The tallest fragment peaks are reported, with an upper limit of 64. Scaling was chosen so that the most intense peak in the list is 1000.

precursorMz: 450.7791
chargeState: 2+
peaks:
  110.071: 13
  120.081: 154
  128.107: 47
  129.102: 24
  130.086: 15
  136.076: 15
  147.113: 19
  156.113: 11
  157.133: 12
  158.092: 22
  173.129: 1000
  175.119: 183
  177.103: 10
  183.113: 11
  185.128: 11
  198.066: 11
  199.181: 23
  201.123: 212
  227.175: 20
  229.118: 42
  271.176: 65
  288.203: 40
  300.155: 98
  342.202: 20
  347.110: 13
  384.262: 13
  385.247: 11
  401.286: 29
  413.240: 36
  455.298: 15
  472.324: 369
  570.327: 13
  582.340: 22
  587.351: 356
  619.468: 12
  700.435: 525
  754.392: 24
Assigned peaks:
y1+ +R	175.119
y2+ +L	288.203
y3+ +L	401.286
y4+ +A	472.324
y5+ +D	587.351
y6+ +I	700.435
b2+ +SI	201.123
y1-NH3+	158.092
y2-NH3+	271.176
y3-NH3+	384.262
y4-NH3+	455.298
y5-NH3+	570.327
b2-H2O+	183.113
a2+	173.129
int. AL-CO	157.133
int. AL	185.128
int. II-CO	199.181
int. II	227.175
int. ID	229.118
int. IDA	300.155
int. IID	342.202
int. IIDA	413.240
Ranked matches:
* SIIDALLR, probability 99%
PTMs: none
Chemical formula: C40H73N11O12
Precursor error: -0.4 ppm
Measured neutral mass: 899.544 Da

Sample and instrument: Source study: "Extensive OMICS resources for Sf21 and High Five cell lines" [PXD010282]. Species listed for the study: Spodoptera frugiperda and Trichoplusia ni. Recorded for this sample: strain: Sf21; material: cells; extract: tryptic peptides, high pH reversed-phase prefractionated; method: MaxQuant Andromeda peak list, HCD FTMS. The digest was prepared with trypsin. Charge deconvolution was applied to those fragments whose charge was readable.